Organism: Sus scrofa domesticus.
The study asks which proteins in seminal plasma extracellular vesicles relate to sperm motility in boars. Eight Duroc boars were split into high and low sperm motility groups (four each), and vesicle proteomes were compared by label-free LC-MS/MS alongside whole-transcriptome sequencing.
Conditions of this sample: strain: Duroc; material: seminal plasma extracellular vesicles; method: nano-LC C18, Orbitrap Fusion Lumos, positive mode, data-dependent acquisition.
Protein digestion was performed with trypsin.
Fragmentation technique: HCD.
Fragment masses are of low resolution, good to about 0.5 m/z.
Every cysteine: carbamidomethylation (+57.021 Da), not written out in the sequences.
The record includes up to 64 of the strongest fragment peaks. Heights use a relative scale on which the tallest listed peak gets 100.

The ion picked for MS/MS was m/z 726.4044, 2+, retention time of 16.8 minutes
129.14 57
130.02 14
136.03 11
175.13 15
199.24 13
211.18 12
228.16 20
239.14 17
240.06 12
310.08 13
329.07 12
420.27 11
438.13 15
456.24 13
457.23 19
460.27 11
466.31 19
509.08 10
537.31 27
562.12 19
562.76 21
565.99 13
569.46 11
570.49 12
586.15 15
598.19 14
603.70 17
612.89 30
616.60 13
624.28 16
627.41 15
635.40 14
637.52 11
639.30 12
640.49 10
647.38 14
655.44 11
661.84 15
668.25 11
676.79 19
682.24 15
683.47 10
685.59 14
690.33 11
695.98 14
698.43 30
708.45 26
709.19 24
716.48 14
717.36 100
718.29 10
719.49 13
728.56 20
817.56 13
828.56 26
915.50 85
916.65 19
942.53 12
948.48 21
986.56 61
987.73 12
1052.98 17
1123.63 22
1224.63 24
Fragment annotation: precursor-18(2+) at 717.36; y9 at 915.50; y10 at 986.56; y12(2+) at 612.89; b5 at 537.31; y8 at 828.56; y12 at 1224.63; y11 at 1123.63; b2 at 228.16; y9 13C at 916.65; b4 at 466.31; b6 at 624.28; y1 at 175.13; b2-17 at 211.18; b3 at 329.07; y10 13C at 987.73; y4 at 460.27
Likeliest peptide: VQTHASTPAVVVSR
How sure: near certain, 99%
Calculated monoisotopic mass: 1450.7892 Da | Intensity explained: 41% | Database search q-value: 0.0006 | Residues whose order the peaks leave open: V1-Q2, T7-V10, V11-S13